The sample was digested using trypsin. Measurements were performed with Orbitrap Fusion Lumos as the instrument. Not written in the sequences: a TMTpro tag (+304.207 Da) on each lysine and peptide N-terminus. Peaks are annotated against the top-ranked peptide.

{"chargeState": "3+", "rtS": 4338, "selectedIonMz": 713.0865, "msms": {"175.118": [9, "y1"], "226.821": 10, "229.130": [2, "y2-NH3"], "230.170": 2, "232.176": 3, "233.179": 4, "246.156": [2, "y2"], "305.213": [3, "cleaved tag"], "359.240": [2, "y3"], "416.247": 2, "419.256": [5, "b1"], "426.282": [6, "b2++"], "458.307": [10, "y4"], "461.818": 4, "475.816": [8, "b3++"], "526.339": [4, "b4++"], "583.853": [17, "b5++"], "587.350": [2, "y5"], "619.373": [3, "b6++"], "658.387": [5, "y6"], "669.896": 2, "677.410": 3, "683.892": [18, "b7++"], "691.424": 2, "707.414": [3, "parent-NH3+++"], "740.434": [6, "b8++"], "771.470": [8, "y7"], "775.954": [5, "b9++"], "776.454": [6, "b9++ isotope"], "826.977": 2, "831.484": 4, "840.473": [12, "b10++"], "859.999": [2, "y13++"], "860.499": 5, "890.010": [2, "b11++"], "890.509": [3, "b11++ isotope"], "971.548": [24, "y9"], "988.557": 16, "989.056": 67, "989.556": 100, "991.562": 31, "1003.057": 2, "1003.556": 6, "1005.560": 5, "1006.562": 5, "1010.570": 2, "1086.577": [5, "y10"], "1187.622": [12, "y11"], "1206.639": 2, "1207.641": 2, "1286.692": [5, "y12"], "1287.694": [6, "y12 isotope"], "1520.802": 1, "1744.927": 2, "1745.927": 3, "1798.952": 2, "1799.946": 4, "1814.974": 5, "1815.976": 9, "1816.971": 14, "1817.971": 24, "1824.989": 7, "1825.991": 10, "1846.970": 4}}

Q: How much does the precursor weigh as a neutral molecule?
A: 2136.238 Da = 3 × (m/z − 1.00728).

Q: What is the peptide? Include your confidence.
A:
* NKVTDAEIAEVLAR [confident, 99%]

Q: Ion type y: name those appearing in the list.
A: y1, y2, y3, y4, y5, y6, y7, y9, y10, y11, y12 and y13.

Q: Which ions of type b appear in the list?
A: b1, b2, b3, b4, b5, b6, b7, b8, b9, b10 and b11.

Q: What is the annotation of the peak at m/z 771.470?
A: The peak at m/z 771.470 comes from y7, that is, the last 7 residues (IAEVLAR), charge 1+.